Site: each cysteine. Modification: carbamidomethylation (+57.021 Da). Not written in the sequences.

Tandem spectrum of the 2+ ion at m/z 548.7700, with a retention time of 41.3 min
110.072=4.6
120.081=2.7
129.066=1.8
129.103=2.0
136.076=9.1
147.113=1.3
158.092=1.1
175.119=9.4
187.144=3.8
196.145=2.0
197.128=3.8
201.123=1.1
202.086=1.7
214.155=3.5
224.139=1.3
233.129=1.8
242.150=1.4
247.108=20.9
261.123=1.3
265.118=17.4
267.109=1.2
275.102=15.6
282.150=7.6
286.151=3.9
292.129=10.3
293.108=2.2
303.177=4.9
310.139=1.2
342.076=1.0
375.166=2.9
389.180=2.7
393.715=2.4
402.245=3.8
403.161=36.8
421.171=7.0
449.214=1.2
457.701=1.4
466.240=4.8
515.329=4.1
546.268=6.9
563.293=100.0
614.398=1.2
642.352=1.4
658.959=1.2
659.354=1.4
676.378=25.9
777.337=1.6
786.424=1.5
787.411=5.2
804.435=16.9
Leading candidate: EYQLPYQR 90%
Modified residues: none | Calculated mass: 1095.5349 Da | Precursor mass error: -8.6 ppm | Bond coverage: 6 of 7 | Protein: Telethonin (TCAP, O15273) | Taxon: Homo sapiens | Stretches of unproven order: E1-Y2
Identified fragments:
* 136.076 = imm. Y
* 158.092 = y1-NH3
* 175.119 = y1
* 214.155 = internal-QL-CO
* 233.129 = internal-PY-CO
* 242.150 = internal-QL
* 261.123 = internal-PY
* 265.118 = a2
* 275.102 = b2-H2O
* 282.150 = y4 2+
* 286.151 = y2-NH3
* 292.129 = internal-YQ
* 303.177 = y2
* 389.180 = internal-PYQ
* 403.161 = b3-H2O
* 421.171 = b3
* 449.214 = y3-NH3
* 466.240 = y3
* 546.268 = y4-NH3
* 563.293 = y4
* 659.354 = y5-NH3
* 676.378 = y5
* 777.337 = b6-NH3
* 787.411 = y6-NH3
* 804.435 = y6

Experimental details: Species: Homo sapiens. These are HCD spectra.